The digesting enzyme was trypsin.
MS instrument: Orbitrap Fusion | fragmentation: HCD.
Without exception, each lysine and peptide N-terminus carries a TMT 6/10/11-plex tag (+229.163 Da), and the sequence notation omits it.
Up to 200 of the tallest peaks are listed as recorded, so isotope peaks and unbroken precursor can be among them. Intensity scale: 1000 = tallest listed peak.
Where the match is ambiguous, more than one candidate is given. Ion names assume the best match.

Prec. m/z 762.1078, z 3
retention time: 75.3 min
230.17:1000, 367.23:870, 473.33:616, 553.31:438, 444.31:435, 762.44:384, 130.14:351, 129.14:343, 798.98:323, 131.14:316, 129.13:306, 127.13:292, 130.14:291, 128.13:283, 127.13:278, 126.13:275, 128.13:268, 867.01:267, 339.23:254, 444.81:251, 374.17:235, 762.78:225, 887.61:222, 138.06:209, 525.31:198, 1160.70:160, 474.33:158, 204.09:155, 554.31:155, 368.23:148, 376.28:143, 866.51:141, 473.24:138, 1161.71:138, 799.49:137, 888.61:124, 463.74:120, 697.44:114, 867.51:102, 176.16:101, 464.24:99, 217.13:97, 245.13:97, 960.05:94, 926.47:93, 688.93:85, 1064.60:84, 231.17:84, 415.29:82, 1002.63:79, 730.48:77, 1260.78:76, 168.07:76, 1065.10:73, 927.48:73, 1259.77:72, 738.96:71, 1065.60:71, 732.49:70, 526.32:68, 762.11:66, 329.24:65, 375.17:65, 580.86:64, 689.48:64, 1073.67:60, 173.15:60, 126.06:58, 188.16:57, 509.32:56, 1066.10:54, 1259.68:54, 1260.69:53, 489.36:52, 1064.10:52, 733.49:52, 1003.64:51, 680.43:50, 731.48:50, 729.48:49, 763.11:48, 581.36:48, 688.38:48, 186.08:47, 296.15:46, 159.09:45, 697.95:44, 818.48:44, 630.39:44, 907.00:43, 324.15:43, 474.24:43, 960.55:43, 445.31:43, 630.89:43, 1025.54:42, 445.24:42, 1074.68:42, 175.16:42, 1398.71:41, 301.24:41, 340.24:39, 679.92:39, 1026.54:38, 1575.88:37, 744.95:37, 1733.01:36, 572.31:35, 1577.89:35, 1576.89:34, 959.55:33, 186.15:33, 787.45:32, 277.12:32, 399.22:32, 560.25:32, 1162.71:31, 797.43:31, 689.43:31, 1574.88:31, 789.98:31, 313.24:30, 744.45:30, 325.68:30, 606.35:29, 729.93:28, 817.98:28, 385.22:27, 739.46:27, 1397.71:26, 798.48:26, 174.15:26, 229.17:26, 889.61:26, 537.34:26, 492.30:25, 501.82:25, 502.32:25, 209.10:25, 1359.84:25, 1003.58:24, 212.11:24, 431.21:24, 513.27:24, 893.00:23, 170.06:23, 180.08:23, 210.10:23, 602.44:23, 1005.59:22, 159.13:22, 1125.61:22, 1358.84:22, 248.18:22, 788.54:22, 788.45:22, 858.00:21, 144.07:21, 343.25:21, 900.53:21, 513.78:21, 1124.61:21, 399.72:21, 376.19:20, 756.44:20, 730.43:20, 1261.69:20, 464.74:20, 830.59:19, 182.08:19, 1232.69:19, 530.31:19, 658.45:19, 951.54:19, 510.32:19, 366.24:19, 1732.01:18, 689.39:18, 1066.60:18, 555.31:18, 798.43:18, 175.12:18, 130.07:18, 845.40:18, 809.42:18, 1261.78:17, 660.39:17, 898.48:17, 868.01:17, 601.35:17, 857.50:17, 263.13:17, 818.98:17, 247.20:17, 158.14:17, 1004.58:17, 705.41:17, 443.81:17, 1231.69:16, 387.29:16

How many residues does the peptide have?
Residue count: 14.

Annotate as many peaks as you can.
y1 +K = 376.28; y2 +P = 473.33; y3 +K = 830.59; y4 +G = 887.61; y4^2+ = 444.31; y5 +D = 1002.63; y5^2+ = 501.82; y6 +A = 1073.67; y6^2+ = 537.34; y7 +S = 1160.70; y7^2+ = 580.86; y8 +V = 1259.77; y8^2+ = 630.39; y9 +V = 1358.84; y9^2+ = 679.92; y10^2+ +E = 744.45; y11^2+ +F = 817.98; y12 +P = 1732.01; y12^2+ = 866.51; y13^2+ +W = 959.55; b1 +H = 367.23; b2 +W = 553.31; b3^2+ +P = 325.68; b4 +F = 797.43; b4^2+ = 399.22; b5 +E = 926.47; b5^2+ = 463.74; b6 +V = 1025.54; b6^2+ = 513.27; b7 +V = 1124.61; b10 +SAD = 1397.71; y12-18^2+ = 857.50; a1 = 339.23; a2 = 525.31; a5 = 898.48; precursor-17^3+ = 756.44; precursor^3+ = 762.11; internal PF-28 = 217.13; internal PF = 245.13; internal FE = 277.12; internal PFE = 374.17; internal FEV = 376.19; internal GK-28 = 387.29; internal GK = 415.29; internal WPF = 431.21; internal PFEV = 473.24; internal DGK = 530.31; internal WPFE = 560.25; internal PFEVV = 572.31; internal ADGK = 601.35; imm W = 159.09; tag ion = 230.17; reporter = 126.13; reporter = 127.13; reporter = 127.13; reporter = 128.13; reporter = 128.13; reporter = 129.13; reporter = 129.14; reporter = 130.14; reporter = 130.14; reporter = 131.14; tag ion M+1 = 231.17; a1 M+1 = 340.24; b1 M+1 = 368.23; internal PFE M+1 = 375.17; b4^2+ M+1 = 399.72; y4^2+ M+1 = 444.81; y4^2+ M+2 = 445.31; b5^2+ M+1 = 464.24; b5^2+ M+2 = 464.74; internal PFEV M+1 = 474.24; y2 M+1 = 474.33; y5^2+ M+1 = 502.32; b6^2+ M+1 = 513.78; a2 M+1 = 526.32; b2 M+1 = 554.31; b2 M+2 = 555.31; y7^2+ M+1 = 581.36; y8^2+ M+1 = 630.89; y9^2+ M+1 = 680.43; y10^2+ M+1 = 744.95; b4 M+1 = 798.43; y11^2+ M+1 = 818.48; y11^2+ M+2 = 818.98; y12-18^2+ M+1 = 858.00; y12^2+ M+1 = 867.01; y12^2+ M+2 = 867.51; y12^2+ M+3 = 868.01; y4 M+1 = 888.61; y4 M+2 = 889.61; b5 M+1 = 927.48; y5 M+1 = 1003.64; b6 M+1 = 1026.54; y6 M+1 = 1074.68; b7 M+1 = 1125.61; y7 M+1 = 1161.71; y7 M+2 = 1162.71; y8 M+1 = 1260.78; y8 M+2 = 1261.78; y9 M+1 = 1359.84; b10 M+1 = 1398.71; y12 M+1 = 1733.01

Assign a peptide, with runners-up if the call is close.
  HWPFEVVSADGKPK (99%)